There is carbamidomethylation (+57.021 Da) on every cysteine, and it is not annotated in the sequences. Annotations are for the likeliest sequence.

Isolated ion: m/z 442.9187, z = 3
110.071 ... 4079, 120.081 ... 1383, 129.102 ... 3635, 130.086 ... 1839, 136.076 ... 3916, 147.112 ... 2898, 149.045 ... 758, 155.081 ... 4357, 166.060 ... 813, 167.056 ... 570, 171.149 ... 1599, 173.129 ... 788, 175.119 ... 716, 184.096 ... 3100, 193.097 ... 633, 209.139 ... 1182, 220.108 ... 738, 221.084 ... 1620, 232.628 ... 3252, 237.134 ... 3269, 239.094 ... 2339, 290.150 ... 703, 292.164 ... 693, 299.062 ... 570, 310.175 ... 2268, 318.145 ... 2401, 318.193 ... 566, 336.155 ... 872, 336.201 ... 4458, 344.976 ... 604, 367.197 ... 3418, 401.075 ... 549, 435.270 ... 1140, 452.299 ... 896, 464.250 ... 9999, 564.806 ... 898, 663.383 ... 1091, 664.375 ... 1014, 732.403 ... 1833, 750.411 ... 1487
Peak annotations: y1+ = 147.112 | y2+ = 310.175 | y3+ = 367.197 | y4+ = 464.250 | y4++ = 232.628 | y9++ = 564.806 | b3+ = 336.201 | b4+ = 435.270 | b5+ = 663.383 | b6+ = 750.411 | y1-H2O+ = 129.102 | y1-NH3+ = 130.086 | y2-H2O+ = 292.164 | b3-H2O+ = 318.193 | b6-H2O+ = 732.403 | a2+ = 171.149 | int PG = 155.081 | int VH-CO = 209.139 | int VH = 237.134 | int PGY = 318.145 | immonium H = 110.071 | immonium Y = 136.076
Plausible peptides:
1) VVHVK(succ)SLPGYK, 0.90
PTMs: succinylation on K5 | Monoisotopic mass: 1325.7343 Da | Mass error: -0.0 ppm | Explained intensity: 76% | Bond coverage: 9 of 10 | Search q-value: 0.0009 | Observed mass: 1325.734 Da | Cleavage: one end was not made by the enzyme | Residues whose order the peaks leave open: none

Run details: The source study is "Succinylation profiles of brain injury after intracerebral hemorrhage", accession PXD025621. Taxonomy: Mus musculus. Brain tissue lysed in urea buffer with nicotinamide and trichostatin A, trypsin-digested, succinyllysine peptides enriched with antibody beads, C18 ZipTip desalting; EASY-nLC 1200 reverse-phase gradient, Q Exactive HF(-X) data-dependent HCD, label-free quantification. Experimental condition: strain: C57BL/6; material: brain tissue; treatment: sham (saline injection); time: 3 days after surgery; extract: succinyllysine-enriched peptides. The protease used was trypsin. These are HCD spectra acquired on Q Exactive HF.